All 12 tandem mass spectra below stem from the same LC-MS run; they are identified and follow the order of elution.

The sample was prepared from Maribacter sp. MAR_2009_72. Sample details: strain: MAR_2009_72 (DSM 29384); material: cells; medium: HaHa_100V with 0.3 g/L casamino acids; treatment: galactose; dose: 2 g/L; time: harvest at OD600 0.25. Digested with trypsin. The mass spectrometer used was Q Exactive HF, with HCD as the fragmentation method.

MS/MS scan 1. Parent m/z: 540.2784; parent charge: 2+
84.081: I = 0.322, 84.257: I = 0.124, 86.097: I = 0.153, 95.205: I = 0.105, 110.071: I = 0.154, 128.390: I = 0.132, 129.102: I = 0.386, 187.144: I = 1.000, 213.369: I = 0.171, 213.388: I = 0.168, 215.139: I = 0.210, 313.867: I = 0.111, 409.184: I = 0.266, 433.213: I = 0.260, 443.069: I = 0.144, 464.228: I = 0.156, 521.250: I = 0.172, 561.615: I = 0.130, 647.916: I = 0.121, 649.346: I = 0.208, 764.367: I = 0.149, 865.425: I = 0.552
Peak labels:
m/z 464.23: y4
m/z 521.25: y5
m/z 649.35: y6
m/z 764.37: y7
m/z 865.43: y8
m/z 433.21: y8++
m/z 215.14: b2
m/z 187.14: a2
m/z 84.08: immonium K-NH3
m/z 86.10: immonium L/I
Top candidate: TITDKGGTMR, probability 0.99
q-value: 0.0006 | Neutral mass: 1078.542 Da

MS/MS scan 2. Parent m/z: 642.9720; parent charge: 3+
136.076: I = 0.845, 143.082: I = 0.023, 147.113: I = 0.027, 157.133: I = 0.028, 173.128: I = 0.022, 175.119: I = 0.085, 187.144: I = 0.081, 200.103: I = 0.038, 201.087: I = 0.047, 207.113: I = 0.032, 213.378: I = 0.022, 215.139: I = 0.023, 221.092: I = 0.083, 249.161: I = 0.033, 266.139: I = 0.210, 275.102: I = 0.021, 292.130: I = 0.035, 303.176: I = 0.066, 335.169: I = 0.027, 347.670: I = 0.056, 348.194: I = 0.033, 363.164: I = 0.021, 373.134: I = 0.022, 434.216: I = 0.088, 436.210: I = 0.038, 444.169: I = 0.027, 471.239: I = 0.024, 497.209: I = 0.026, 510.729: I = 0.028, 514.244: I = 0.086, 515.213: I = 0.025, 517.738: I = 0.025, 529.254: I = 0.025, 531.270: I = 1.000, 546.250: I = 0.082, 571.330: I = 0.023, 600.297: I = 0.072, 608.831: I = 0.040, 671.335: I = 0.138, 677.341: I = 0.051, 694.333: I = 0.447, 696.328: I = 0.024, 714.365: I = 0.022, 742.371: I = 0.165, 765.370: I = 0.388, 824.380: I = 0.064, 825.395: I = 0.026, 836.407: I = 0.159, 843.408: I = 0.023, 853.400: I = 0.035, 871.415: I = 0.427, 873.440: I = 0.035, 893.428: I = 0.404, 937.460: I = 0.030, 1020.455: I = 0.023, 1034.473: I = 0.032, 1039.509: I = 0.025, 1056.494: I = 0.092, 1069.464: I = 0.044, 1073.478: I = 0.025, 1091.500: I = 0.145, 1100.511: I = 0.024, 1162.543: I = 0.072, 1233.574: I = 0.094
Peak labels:
m/z 175.12: y1
m/z 303.18: y3
m/z 434.22: y4
m/z 531.27: y5
m/z 266.14: y5++
m/z 694.33: y6
m/z 347.67: y6++
m/z 765.37: y7
m/z 836.41: y8
m/z 893.43: y9
m/z 1056.49: y10
m/z 600.30: b6
m/z 671.34: b7
m/z 742.37: b8
m/z 871.42: b9
m/z 436.21: b9++
m/z 1034.47: b10
m/z 517.74: b10++
m/z 1091.50: b11
m/z 546.25: b11++
m/z 1162.54: b12
m/z 1233.57: b13
m/z 514.24: y5-NH3
m/z 853.40: b9-H2O
m/z 1073.48: b11-H2O
m/z 143.08: internal AA
m/z 200.10: internal GAA
m/z 201.09: internal EA
m/z 221.09: internal YG
m/z 292.13: internal YGA
m/z 363.16: internal YGAA
m/z 373.13: internal DGEA
m/z 136.08: immonium Y
Top candidate: KVDGEAAAEYGAAYPMGAR, probability 0.99
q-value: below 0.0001 | Neutral mass: 1925.894 Da

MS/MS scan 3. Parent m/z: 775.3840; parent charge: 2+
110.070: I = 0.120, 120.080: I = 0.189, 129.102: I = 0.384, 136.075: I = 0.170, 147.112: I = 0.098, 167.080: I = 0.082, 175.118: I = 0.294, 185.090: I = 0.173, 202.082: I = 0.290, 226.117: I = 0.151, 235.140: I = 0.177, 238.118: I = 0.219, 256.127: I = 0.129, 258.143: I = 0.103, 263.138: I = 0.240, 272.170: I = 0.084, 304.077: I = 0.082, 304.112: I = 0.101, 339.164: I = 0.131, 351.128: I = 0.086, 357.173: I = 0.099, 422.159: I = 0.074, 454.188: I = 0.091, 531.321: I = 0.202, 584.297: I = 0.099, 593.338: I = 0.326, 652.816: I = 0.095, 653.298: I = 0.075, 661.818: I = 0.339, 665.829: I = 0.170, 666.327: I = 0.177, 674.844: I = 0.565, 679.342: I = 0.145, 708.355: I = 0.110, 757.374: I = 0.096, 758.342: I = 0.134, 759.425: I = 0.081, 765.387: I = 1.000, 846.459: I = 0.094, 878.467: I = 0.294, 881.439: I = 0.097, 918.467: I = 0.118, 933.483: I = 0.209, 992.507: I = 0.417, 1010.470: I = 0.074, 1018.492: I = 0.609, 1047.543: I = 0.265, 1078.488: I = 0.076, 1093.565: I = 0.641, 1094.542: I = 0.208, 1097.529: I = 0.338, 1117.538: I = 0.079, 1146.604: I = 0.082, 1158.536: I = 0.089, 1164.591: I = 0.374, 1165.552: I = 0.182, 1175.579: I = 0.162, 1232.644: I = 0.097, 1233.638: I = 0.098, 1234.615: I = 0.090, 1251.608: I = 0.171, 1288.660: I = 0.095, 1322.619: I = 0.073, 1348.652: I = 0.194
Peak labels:
m/z 175.12: y1
m/z 593.34: y5
m/z 708.36: y6
m/z 765.39: y7
m/z 878.47: y8
m/z 992.51: y9
m/z 1093.57: y10
m/z 1164.59: y11
m/z 1251.61: y12
m/z 674.84: y13++
m/z 202.08: b2
m/z 1146.60: y11-H2O
m/z 1233.64: y12-H2O
m/z 1234.62: y12-NH3
m/z 665.83: y13-H2O++
m/z 666.33: y13-NH3++
m/z 1010.47: b11-H2O
m/z 167.08: internal PS-H2O
m/z 185.09: internal PS
m/z 238.12: internal PSA-H2O
m/z 256.13: internal PSA
m/z 357.17: internal PSAT
m/z 120.08: immonium F
Top candidate: SNPSATNIGDASFIR, probability 0.99
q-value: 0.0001 | Neutral mass: 1548.753 Da

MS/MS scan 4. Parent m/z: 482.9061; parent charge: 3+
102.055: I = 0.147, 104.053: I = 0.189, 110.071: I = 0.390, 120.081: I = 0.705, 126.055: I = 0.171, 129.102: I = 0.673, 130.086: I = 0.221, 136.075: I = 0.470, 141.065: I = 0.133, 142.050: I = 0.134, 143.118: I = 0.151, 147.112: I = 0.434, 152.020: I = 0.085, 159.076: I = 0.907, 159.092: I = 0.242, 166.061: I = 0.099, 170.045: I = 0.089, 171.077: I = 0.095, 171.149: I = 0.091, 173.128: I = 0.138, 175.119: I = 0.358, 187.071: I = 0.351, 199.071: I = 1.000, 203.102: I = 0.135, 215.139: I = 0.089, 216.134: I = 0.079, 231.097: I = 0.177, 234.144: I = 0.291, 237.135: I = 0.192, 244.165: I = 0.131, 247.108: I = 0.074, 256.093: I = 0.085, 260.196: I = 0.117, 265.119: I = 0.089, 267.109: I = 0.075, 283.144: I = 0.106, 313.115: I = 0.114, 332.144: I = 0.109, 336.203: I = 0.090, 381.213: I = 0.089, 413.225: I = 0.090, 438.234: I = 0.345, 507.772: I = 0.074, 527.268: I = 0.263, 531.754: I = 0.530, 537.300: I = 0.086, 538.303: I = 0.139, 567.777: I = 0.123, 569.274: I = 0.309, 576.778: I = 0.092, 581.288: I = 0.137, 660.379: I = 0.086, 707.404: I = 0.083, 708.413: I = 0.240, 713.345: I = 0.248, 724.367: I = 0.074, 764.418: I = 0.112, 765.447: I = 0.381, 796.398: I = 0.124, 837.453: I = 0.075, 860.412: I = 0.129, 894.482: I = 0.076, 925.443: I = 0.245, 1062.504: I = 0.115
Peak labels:
m/z 147.11: y1
m/z 234.14: y2
m/z 381.21: y3
m/z 438.23: y4
m/z 569.27: y5
m/z 796.40: y7
m/z 925.44: y8
m/z 1062.50: y9
m/z 531.75: y9++
m/z 581.29: y10++
m/z 187.07: b2
m/z 129.10: y1-H2O
m/z 130.09: y1-NH3
m/z 216.13: y2-H2O
m/z 159.08: a2
m/z 237.14: internal VH
m/z 267.11: internal HE
m/z 336.20: internal VVH
m/z 102.06: immonium E
m/z 104.05: immonium M
m/z 110.07: immonium H
m/z 120.08: immonium F
Top candidate: DAVVHENIMGFSK, probability 0.99
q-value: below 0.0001 | Neutral mass: 1445.696 Da

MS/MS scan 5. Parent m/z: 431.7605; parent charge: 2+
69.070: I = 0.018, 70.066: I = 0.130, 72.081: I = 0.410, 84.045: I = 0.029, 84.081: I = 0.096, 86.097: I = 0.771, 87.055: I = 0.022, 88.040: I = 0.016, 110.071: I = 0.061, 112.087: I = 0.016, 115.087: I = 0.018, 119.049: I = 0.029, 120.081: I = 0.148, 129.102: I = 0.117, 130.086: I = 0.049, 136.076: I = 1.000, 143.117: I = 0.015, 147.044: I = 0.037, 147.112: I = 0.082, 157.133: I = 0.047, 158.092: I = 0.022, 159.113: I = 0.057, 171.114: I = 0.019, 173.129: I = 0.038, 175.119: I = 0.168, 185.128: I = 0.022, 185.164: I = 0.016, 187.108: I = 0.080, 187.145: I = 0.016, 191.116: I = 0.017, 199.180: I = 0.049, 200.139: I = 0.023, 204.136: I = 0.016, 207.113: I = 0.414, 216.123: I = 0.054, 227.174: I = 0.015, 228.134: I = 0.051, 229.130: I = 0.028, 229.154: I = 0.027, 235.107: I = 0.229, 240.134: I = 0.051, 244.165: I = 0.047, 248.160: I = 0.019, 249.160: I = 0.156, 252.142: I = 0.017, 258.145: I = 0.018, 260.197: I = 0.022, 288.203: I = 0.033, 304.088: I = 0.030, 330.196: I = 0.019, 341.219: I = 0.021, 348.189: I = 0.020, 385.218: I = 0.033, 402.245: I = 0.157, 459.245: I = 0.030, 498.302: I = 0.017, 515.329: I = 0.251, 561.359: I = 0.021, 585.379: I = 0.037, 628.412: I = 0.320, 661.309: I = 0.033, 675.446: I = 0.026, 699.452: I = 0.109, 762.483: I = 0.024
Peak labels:
m/z 175.12: y1
m/z 288.20: y2
m/z 402.25: y3
m/z 515.33: y4
m/z 628.41: y5
m/z 699.45: y6
m/z 235.11: b2
m/z 348.19: b3
m/z 158.09: y1-NH3
m/z 385.22: y3-NH3
m/z 498.30: y4-NH3
m/z 207.11: a2
m/z 157.13: internal AL-CO
m/z 185.13: internal AL
m/z 199.18: internal LI-CO
m/z 200.14: internal IN-CO
m/z 227.17: internal LI
m/z 228.13: internal IN
m/z 341.22: internal LIN
m/z 86.10: immonium L/I
m/z 87.06: immonium N
m/z 112.09: immonium R-NH3
m/z 136.08: immonium Y
Top candidate: YALINLR, probability 0.99
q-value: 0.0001 | Neutral mass: 861.506 Da

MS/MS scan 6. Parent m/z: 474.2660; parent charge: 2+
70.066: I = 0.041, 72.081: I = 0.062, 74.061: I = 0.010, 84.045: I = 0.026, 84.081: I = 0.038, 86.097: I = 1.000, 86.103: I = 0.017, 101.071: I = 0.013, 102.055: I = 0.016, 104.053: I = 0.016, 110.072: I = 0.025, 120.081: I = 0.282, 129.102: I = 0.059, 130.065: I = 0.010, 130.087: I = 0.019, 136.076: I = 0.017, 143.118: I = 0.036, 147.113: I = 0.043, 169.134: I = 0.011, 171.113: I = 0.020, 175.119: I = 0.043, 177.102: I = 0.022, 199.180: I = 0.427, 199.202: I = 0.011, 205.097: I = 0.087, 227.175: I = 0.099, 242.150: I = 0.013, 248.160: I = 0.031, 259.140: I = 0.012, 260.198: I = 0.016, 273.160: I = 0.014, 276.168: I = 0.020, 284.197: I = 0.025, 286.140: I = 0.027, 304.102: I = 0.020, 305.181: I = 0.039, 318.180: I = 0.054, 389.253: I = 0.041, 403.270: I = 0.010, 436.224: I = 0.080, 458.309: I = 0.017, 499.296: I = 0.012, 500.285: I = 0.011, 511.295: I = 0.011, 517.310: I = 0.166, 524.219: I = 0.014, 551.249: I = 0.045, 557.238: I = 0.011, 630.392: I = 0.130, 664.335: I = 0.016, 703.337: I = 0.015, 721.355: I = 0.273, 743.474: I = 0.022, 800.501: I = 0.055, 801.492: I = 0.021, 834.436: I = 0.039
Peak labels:
m/z 147.11: y1
m/z 248.16: y2
m/z 305.18: y3
m/z 436.22: y4
m/z 551.25: y5
m/z 664.34: y6
m/z 721.36: y7
m/z 834.44: y8
m/z 227.18: b2
m/z 284.20: b3
m/z 129.10: y1-H2O
m/z 130.09: y1-NH3
m/z 199.18: a2
m/z 143.12: internal LG-CO
m/z 171.11: internal LG
m/z 286.14: internal GID
m/z 74.06: immonium T
m/z 84.08: immonium K-NH3
m/z 86.10: immonium L/I
m/z 104.05: immonium M
Top candidate: LLGIDMGTK, probability 0.99
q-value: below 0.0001 | Neutral mass: 946.517 Da
Likely co-fragmented peptide: FGLIQITR, 2+, precursor 474.29. Ions: y1 175.12, b2 205.10, y2 276.17, b3 318.18, y3 389.25, y4 517.31, y5 630.39, y6 743.47, y7 800.50

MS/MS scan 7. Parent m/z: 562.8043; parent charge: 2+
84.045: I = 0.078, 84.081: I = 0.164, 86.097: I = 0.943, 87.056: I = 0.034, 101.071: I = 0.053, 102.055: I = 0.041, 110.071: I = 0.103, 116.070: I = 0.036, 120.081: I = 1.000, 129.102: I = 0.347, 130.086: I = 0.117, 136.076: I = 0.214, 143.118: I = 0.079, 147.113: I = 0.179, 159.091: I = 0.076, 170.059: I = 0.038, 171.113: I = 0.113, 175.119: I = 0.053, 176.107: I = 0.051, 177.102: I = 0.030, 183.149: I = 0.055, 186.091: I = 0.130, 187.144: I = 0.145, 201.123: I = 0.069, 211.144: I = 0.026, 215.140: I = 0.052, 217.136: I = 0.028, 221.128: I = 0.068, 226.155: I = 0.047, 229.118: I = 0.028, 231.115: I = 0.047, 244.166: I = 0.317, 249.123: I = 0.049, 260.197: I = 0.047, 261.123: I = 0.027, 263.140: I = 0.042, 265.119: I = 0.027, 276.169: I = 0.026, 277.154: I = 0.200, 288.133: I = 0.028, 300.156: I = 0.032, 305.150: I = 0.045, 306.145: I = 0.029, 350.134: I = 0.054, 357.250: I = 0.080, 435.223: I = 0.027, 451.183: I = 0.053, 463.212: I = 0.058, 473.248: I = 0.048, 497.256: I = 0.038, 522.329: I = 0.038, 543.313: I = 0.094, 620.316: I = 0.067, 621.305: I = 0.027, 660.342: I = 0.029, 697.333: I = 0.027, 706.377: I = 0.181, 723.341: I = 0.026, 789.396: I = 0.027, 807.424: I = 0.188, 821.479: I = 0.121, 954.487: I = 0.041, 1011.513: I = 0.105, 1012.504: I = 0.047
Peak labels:
m/z 147.11: y1
m/z 244.17: y2
m/z 357.25: y3
m/z 543.31: y5
m/z 706.38: y6
m/z 807.42: y7
m/z 954.49: y8
m/z 1011.51: y9
m/z 171.11: b2
m/z 129.10: y1-H2O
m/z 130.09: y1-NH3
m/z 226.16: y2-H2O
m/z 497.26: y9-H2O++
m/z 143.12: a2
m/z 183.15: internal LP-CO
m/z 201.12: internal DL-CO
m/z 211.14: internal LP
m/z 221.13: internal FT-CO
m/z 229.12: internal DL
m/z 231.12: internal FT-H2O
m/z 249.12: internal FT
m/z 265.12: internal TY
m/z 288.13: internal GFT-H2O
m/z 300.16: internal ADL
m/z 306.15: internal GFT
m/z 350.13: internal YAD
m/z 451.18: internal TYAD
m/z 84.08: immonium K-NH3
m/z 86.10: immonium L/I
m/z 120.08: immonium F
m/z 136.08: immonium Y
Top candidate: LGFTYADLPK, probability 0.99
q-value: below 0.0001 | Neutral mass: 1123.594 Da

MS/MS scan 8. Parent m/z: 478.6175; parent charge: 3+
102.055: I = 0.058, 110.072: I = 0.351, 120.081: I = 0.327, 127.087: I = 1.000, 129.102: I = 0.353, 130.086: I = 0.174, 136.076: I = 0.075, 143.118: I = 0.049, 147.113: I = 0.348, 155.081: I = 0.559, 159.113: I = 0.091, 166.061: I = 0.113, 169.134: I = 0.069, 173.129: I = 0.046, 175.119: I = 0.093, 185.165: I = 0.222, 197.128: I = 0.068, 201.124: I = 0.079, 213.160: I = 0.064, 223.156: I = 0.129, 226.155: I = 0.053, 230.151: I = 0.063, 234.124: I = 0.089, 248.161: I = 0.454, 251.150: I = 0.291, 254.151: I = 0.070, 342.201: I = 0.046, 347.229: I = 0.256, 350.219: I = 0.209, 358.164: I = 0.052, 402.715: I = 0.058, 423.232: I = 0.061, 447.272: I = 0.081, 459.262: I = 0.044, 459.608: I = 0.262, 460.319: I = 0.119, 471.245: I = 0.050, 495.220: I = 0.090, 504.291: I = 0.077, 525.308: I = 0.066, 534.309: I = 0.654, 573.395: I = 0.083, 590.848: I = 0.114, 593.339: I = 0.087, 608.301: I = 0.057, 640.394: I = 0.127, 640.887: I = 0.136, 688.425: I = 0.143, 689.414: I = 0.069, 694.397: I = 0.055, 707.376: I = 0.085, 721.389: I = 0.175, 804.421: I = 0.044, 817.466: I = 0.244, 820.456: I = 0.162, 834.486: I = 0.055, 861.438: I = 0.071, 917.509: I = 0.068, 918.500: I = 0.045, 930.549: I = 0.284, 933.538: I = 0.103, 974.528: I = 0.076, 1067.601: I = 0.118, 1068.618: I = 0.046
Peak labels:
m/z 147.11: y1
m/z 248.16: y2
m/z 347.23: y3
m/z 460.32: y4
m/z 573.40: y5
m/z 688.43: y6
m/z 817.47: y7
m/z 930.55: y8
m/z 1067.60: y9
m/z 534.31: y9++
m/z 590.85: y10++
m/z 459.61: y12+++
m/z 155.08: b2
m/z 254.15: b3
m/z 504.29: b5
m/z 861.44: b8
m/z 974.53: b9
m/z 129.10: y1-H2O
m/z 130.09: y1-NH3
m/z 230.15: y2-H2O
m/z 525.31: y9-H2O++
m/z 127.09: a2
m/z 226.16: a3
m/z 169.13: internal PV-CO
m/z 173.13: internal VT-CO
m/z 185.17: internal VI-CO
m/z 197.13: internal PV
m/z 201.12: internal VT
m/z 213.16: internal VI
m/z 223.16: internal IH-CO
m/z 251.15: internal IH
m/z 342.20: internal DLI
m/z 350.22: internal VIH
m/z 358.16: internal LED
m/z 447.27: internal PVIH
m/z 471.25: internal LEDL
m/z 495.22: internal HLED
m/z 102.06: immonium E
m/z 110.07: immonium H
Top candidate: GPVIHLEDLIVTK, probability 0.99
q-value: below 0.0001 | Neutral mass: 1432.831 Da

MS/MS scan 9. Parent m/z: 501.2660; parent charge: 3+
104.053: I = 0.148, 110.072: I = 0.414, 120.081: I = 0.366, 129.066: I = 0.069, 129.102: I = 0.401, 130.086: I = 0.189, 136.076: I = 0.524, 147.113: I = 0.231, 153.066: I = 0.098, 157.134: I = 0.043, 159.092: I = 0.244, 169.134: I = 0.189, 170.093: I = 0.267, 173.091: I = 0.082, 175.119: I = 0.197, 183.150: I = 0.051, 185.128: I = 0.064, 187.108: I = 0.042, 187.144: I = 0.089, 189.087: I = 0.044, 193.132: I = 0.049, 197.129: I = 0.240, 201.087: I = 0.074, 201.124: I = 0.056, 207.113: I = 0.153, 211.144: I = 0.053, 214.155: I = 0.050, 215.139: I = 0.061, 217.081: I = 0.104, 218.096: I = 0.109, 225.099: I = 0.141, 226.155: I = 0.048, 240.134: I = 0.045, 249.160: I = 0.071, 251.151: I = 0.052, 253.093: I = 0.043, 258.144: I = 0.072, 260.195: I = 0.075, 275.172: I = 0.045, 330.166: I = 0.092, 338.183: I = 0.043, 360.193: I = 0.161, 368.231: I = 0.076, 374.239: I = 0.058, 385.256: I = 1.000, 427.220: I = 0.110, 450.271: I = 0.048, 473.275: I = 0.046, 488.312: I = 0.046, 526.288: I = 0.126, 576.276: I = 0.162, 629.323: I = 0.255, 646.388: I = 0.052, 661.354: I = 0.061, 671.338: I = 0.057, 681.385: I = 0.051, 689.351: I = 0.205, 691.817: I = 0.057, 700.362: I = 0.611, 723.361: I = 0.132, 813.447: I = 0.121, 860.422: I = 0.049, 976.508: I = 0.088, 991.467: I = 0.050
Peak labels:
m/z 175.12: y1
m/z 385.26: y3
m/z 193.13: y3++
m/z 629.32: y5
m/z 700.36: y6
m/z 813.45: y7
m/z 976.51: y8
m/z 217.08: b2
m/z 330.17: b3
m/z 427.22: b4
m/z 526.29: b5
m/z 689.35: b6
m/z 368.23: y3-NH3
m/z 671.34: b6-H2O
m/z 189.09: a2
m/z 661.35: a6
m/z 157.13: internal IA-CO
m/z 169.13: internal PV-CO
m/z 173.09: internal AE-CO
m/z 183.15: internal LP-CO
m/z 185.13: internal IA
m/z 197.13: internal PV
m/z 201.09: internal AE
m/z 211.14: internal LP
m/z 360.19: internal PVY
m/z 473.28: internal LPVY
m/z 136.08: immonium Y
Top candidate: TDLPVYIAEDPLR, probability 0.99
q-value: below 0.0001 | Neutral mass: 1500.776 Da

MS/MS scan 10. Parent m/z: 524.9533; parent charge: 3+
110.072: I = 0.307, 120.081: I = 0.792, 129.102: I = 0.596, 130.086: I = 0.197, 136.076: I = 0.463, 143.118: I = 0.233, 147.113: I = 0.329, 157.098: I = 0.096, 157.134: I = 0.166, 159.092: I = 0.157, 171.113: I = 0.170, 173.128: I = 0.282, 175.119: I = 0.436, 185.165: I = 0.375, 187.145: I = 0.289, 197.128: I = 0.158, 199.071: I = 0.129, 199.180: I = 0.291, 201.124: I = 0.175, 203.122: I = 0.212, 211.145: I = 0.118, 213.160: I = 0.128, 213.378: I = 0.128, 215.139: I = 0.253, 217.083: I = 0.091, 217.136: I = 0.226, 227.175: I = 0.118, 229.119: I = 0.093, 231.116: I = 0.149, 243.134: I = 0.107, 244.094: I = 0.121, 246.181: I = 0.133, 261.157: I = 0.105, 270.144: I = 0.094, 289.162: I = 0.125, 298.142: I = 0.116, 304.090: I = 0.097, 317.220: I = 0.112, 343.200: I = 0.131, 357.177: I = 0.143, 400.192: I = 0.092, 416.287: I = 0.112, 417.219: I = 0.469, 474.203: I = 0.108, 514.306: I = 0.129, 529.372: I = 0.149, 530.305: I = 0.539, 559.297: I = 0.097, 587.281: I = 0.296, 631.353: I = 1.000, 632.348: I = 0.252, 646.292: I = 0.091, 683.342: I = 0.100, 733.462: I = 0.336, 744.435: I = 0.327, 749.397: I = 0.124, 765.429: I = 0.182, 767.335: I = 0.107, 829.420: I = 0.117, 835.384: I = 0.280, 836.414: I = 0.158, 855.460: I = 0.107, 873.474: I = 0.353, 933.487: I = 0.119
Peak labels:
m/z 175.12: y1
m/z 289.16: y2
m/z 417.22: y3
m/z 530.31: y4
m/z 631.35: y5
m/z 744.44: y6
m/z 873.47: y7
m/z 231.12: b2
m/z 474.20: b4
m/z 587.28: b5
m/z 829.42: b7
m/z 400.19: y3-NH3
m/z 855.46: y7-H2O
m/z 683.34: b6-NH3
m/z 203.12: a2
m/z 343.20: internal TLQ
m/z 357.18: internal ENL
Top candidate: MVENLLEITLQNR, probability 0.99
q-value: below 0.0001 | Neutral mass: 1571.838 Da

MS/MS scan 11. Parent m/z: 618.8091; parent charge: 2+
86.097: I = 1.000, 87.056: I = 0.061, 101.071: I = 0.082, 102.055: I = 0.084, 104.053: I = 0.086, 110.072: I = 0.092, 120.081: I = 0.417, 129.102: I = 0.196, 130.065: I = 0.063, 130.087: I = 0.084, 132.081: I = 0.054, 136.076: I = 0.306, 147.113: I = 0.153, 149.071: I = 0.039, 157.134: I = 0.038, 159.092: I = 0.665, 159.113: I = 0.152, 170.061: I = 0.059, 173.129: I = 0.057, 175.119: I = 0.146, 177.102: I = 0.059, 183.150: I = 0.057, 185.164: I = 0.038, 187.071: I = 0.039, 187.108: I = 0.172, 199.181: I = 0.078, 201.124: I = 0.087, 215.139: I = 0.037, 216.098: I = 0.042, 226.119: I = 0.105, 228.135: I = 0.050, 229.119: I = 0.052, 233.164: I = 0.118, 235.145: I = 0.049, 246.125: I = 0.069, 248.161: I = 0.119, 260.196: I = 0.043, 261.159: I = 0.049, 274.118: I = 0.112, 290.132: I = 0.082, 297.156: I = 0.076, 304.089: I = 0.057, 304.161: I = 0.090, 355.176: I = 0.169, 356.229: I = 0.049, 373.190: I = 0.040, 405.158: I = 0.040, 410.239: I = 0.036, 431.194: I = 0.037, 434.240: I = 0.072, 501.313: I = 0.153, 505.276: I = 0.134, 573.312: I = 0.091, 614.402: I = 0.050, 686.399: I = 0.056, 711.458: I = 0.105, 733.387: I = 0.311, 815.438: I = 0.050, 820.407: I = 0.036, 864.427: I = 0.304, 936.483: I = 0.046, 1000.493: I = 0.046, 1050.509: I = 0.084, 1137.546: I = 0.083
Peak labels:
m/z 147.11: y1
m/z 248.16: y2
m/z 434.24: y3
m/z 505.28: y4
m/z 733.39: y6
m/z 864.43: y7
m/z 1050.51: y8
m/z 1137.55: y9
m/z 187.11: b2
m/z 373.19: b3
m/z 129.10: y1-H2O
m/z 130.09: y1-NH3
m/z 355.18: b3-H2O
m/z 159.11: a2
m/z 187.07: internal DA
m/z 201.12: internal LD-CO
m/z 229.12: internal LD
m/z 246.13: internal SW-CO
m/z 274.12: internal SW
m/z 405.16: internal SWM
m/z 431.19: internal MLDA
m/z 86.10: immonium L/I
m/z 104.05: immonium M
m/z 159.09: immonium W
Top candidate: VSWMLDAWTK, probability 0.99
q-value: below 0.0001 | Neutral mass: 1235.604 Da

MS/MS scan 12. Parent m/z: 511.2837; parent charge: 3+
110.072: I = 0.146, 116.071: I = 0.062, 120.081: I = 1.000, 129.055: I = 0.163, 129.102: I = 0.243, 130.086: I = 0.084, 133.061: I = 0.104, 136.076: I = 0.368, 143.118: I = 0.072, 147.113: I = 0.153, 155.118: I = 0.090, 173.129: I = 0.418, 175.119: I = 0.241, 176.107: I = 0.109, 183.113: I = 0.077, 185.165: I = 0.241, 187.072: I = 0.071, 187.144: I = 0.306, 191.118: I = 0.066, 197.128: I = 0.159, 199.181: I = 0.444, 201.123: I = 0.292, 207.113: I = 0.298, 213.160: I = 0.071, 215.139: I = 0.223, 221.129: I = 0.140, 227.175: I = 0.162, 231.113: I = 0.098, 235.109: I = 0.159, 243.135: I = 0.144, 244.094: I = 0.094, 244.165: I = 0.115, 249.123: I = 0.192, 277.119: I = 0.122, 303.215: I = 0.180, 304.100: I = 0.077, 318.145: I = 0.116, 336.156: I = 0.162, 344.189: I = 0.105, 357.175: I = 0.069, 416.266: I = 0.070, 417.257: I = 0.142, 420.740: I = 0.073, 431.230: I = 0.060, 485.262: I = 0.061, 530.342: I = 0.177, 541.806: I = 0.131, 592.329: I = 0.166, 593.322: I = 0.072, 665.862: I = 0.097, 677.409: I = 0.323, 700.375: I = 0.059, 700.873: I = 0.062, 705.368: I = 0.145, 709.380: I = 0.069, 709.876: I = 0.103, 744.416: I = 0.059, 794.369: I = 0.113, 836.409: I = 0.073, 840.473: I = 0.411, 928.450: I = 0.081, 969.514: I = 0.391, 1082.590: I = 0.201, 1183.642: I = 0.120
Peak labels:
m/z 175.12: y1
m/z 303.22: y2
m/z 417.26: y3
m/z 530.34: y4
m/z 677.41: y5
m/z 840.47: y6
m/z 420.74: y6++
m/z 969.51: y7
m/z 485.26: y7++
m/z 1082.59: y8
m/z 541.81: y8++
m/z 1183.64: y9
m/z 592.33: y9++
m/z 665.86: y10++
m/z 709.38: y11++
m/z 201.12: b2
m/z 700.38: y11-H2O++
m/z 700.87: y11-NH3++
m/z 183.11: b2-H2O
m/z 431.23: b4-H2O
m/z 173.13: a2
m/z 187.14: internal TL-CO
m/z 197.13: internal TL-H2O
m/z 207.11: internal SF-CO
m/z 215.14: internal TL
m/z 221.13: internal FT-CO
m/z 231.11: internal FT-H2O
m/z 235.11: internal SF
m/z 243.14: internal LE
m/z 249.12: internal FT
m/z 318.15: internal SFT-H2O
m/z 336.16: internal SFT
m/z 120.08: immonium F
m/z 136.08: immonium Y
m/z 709.88: y11++ M+1
Top candidate: LSFTLEYFLNKR as its M+1 isotope, probability 0.90
Neutral mass: 1530.829 Da (M+1 peak)